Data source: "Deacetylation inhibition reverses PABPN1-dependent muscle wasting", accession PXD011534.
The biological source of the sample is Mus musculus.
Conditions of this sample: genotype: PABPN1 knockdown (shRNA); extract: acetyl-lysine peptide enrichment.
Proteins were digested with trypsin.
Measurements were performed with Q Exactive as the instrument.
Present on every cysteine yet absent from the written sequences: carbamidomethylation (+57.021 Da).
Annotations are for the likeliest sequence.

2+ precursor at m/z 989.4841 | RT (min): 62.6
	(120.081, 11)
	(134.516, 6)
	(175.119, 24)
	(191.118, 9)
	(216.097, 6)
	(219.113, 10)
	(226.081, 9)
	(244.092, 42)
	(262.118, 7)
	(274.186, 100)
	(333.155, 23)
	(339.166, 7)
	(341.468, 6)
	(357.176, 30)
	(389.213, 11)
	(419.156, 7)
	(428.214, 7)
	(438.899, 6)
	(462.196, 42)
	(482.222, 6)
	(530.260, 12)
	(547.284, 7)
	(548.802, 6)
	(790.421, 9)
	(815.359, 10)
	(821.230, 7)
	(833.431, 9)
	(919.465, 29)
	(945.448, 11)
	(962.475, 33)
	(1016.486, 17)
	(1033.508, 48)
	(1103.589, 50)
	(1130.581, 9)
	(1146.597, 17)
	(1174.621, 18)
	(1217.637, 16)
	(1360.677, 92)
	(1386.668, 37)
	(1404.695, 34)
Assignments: imm(F) 120.081, y1 175.119, a2 191.118, int(NE-CO) 216.097, b2 219.113, int(NE-H2O) 226.081, int(NE) 244.092, int(FN) 262.118, y2 274.186, b3 333.155, int(NEL-H2O) 339.166, int(NEL) 357.176, y3 389.213, b4 462.196, b8-NH3 815.359, y6 833.431, y7-NH3 945.448, y7 962.475, y8 1033.508, y9 1146.597, y10 1217.637, y12-NH3 1386.668
Proposed peptide: AFNELGEALAECK[Carbamyl]LDVR (0.75); alternatively another sequence or form (0.25)